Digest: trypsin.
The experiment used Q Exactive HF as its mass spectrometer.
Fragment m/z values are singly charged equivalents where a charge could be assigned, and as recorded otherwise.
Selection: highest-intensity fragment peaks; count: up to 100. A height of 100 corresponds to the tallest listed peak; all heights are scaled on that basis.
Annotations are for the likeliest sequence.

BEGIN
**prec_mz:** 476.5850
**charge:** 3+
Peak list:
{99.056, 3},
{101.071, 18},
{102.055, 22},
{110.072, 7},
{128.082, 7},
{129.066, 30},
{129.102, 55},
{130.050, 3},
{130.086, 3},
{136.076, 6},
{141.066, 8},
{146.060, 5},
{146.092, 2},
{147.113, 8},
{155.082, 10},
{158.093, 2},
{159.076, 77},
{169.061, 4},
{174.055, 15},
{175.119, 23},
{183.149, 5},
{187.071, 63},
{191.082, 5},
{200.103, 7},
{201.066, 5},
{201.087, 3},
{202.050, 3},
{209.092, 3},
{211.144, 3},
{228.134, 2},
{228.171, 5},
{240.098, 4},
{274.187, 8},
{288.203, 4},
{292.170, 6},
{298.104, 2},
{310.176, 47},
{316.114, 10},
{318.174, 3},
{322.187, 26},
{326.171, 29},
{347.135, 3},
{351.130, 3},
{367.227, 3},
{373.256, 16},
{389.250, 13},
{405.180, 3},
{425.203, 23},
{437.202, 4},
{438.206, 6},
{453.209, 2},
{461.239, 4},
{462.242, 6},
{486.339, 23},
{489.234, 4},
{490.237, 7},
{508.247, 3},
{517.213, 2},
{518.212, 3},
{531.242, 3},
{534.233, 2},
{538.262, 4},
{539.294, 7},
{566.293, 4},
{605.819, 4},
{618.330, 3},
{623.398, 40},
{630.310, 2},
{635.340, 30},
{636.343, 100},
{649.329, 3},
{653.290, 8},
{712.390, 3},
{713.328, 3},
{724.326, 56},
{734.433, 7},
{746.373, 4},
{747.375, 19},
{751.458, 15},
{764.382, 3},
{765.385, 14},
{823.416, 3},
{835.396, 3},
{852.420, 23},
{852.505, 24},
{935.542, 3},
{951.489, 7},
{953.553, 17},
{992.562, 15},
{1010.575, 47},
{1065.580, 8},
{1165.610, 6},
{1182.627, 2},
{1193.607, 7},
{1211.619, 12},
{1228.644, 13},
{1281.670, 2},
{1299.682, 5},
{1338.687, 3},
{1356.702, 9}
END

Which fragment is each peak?
y1 +R = 175.119 | y2 +V = 274.187 | y3 +V = 373.256 | y4 +L = 486.339 | y5 +H = 623.398 | y6 +Q = 751.458 | y7 +T = 852.505 | y8 +T = 953.553 | y9 +G = 1010.575 | y10 +W[Dioxidation] = 1228.644 | y11 +A = 1299.682 | y12 +G = 1356.702 | b2 +AG = 129.066 | b3 +A = 200.103 | y1-NH3 = 158.093 | y6-NH3 = 734.433 | y8-H2O = 935.542 | y9-H2O = 992.562 | y10-NH3 = 1211.619 | y10-H2O++ = 605.819 | y11-H2O = 1281.670 | y12-H2O = 1338.687 | a2 = 101.071 | int GAW[Dioxidation] = 347.135 | H immonium = 110.072

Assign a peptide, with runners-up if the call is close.
AGAW[Dioxidation]GTTQHLVVR
Match confidence: 0.90
Competing matches: none close

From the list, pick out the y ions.
y1, y2, y3, y4, y5, y6, y7, y8, y9, y10, y11 and y12.

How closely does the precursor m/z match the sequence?
Theoretical m/z 476.5845; mass error +1.0 ppm.

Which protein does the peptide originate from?
Putative subtilase family protein (NCAV_0189, A0A2K5AP55), residues 1083 to 1095.